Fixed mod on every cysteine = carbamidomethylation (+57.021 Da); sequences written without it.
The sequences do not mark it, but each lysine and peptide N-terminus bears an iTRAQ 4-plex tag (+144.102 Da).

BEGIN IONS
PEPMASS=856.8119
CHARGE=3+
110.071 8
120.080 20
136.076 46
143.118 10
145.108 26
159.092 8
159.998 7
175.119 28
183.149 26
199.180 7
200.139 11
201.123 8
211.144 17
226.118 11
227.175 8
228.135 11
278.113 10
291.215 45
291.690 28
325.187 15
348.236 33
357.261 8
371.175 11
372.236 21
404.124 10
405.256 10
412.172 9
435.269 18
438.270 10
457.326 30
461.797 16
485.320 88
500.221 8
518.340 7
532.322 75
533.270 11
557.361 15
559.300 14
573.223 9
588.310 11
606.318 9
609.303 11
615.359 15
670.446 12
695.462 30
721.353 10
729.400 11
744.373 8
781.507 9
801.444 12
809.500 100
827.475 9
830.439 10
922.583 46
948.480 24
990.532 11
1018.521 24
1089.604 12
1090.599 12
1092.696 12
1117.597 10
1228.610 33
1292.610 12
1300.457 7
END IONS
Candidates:
#1 LNLPINIIGLAPLCENM(+15.99)PSGK [99%]
Modifications: oxidation on M17
Monoisotopic mass: 2567.4059 Da
Matched intensity: 61%
Backbone bonds with an ion: 11 of 20
From protein: Cytosol aminopeptidase (Lap3, Q9CPY7)
Location: 322-342
Protein's organism: Mus musculus
Precursor neutral mass: 2567.414 Da
Stretches of unproven order: L1-N2, P4-I5, I8-G9, L10-A11, P12-M17
Fragment matches: 145.108 [cleaved tag]; 183.149 [int. LP-CO]; 199.180 [int. II-CO]; 200.139 [int. NL-CO]; 211.144 [int. LP]; 227.175 [int. II]; 228.135 [int. NL]; 291.215 [y1]; 325.187 [int. NLP]; 348.236 [y2]; 371.175 [int. PLC]; 372.236 [b2]; 404.124 [int. CEN]; 435.269 [y3]; 438.270 [int. NLPI]; 457.326 [a3]; 485.320 [b3]; 500.221 [int. PLCE]; 532.322 [y4]; 615.359 [y5-CH4SO]; 695.462 [b5]; 729.400 [y6-CH4SO]; 781.507 [a6]; 809.500 [b6]; 922.583 [b7]; 1092.696 [b9]; 1228.610 [y10-CH4SO]; 1292.610 [y10]

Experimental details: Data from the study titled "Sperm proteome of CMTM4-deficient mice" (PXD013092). Source species: Mus musculus. Recorded for this sample: material: sperm; itraq mix: Cmtm4 knockout and wild type. The digestion used trypsin. The mass spectrometer used for acquisition was Q Exactive.